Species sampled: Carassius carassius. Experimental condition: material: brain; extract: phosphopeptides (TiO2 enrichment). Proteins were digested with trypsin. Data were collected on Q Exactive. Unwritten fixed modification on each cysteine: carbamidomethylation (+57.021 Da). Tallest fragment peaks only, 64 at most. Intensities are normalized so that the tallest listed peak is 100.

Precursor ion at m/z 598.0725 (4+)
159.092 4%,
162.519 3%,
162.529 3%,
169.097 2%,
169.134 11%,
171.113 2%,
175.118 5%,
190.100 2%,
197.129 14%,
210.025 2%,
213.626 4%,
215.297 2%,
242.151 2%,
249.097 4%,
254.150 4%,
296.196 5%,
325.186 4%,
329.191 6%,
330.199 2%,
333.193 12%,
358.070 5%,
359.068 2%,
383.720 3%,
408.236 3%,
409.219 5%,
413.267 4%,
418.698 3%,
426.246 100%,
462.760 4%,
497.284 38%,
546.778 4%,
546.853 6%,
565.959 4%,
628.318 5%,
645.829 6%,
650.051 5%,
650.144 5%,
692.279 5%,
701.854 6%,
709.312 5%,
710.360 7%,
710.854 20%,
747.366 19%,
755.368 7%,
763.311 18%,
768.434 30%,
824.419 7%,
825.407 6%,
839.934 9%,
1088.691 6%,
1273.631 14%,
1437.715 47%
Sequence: QHNSGANAKPVVSFIAGLTAPPGR, probability 0.90
Modifications: none
Error: -2.2 ppm
Order not fixed by the main ion series: Q1-S13, I15-A16, L18-T19, P22-G23
Peak identities:
169.097,internal-AP
169.134,internal-PV-28
171.113,internal-GL
175.118,y1
197.129,internal-PV
213.626,y4^2+
242.151,internal-IAG
249.097,b2-17
296.196,internal-PVV
329.191,y3
408.236,y4-18
409.219,y4-17
426.246,y4
497.284,y5
645.829,b13^2+
692.279,b7-17
710.360,b14-18^2+
710.854,b14-17^2+
763.311,b8-17
768.434,y8
839.934,b17^2+
1273.631,b13-17
1437.715,b14